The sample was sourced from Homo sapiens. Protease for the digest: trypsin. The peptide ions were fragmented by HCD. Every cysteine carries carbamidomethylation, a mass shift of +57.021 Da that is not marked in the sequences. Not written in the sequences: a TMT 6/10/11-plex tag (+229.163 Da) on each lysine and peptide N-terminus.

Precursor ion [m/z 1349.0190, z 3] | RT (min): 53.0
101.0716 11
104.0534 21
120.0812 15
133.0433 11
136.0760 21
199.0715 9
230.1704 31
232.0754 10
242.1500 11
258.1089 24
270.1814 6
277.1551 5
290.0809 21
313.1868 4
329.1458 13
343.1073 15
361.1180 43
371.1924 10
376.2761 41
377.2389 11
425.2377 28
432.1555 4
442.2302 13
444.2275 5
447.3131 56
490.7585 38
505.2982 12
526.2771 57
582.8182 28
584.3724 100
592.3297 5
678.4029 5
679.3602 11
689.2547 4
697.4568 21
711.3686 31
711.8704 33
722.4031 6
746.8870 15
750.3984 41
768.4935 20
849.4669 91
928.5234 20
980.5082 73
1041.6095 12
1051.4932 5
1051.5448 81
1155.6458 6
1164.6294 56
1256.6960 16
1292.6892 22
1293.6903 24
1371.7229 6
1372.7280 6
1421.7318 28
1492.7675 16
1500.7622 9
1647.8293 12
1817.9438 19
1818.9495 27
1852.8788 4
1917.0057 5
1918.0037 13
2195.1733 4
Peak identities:
imm Q: 101.0716
imm M: 104.0534
imm F: 120.0812
imm C(cam): 133.0433
imm Y: 136.0760
tag ion: 230.1704
AC internal: 232.0754
LQ internal: 242.1500
QE internal: 258.1089
LVG internal: 270.1814
YL internal: 277.1551
CE internal: 290.0809
ALQ internal: 313.1868
QEA internal: 329.1458
EAC-H2O internal: 343.1073
EAC internal: 361.1180
LQE internal: 371.1924
y1: 376.2761
b1: 377.2389
ACEA internal: 432.1555
ALQE internal: 442.2302
MALQ internal: 444.2275
y2: 447.3131
b2: 505.2982
y3: 584.3724
b3: 592.3297
b4: 679.3602
y4: 697.4568
a5: 722.4031
b5: 750.3984
y5: 768.4935
b6: 849.4669
y6: 928.5234
b7: 980.5082
y7: 1041.6095
b8: 1051.5448
y8: 1155.6458
b9: 1164.6294
y9: 1256.6960
b10: 1292.6892
b10 iso1: 1293.6903
y10: 1371.7229
y10 iso1: 1372.7280
b11: 1421.7318
b12: 1492.7675
y11: 1500.7622
y12: 1647.8293
y14: 1817.9438
y14 iso1: 1818.9495
b15: 1852.8788
y15: 1917.0057
Candidate: FQSSAVMALQEACEAYLVGLFEDTNLCAIHAK, probability 0.99
PTMs: only the fixed ones | Precursor mass error: +3.7 ppm | Protein match: Histone H3.1 (H3C1, P68431) | Position in protein: 85-116 | Observed mass: 4044.035 Da | Residues whose order the peaks leave open: C13-A15, Y16-L17, G19-L20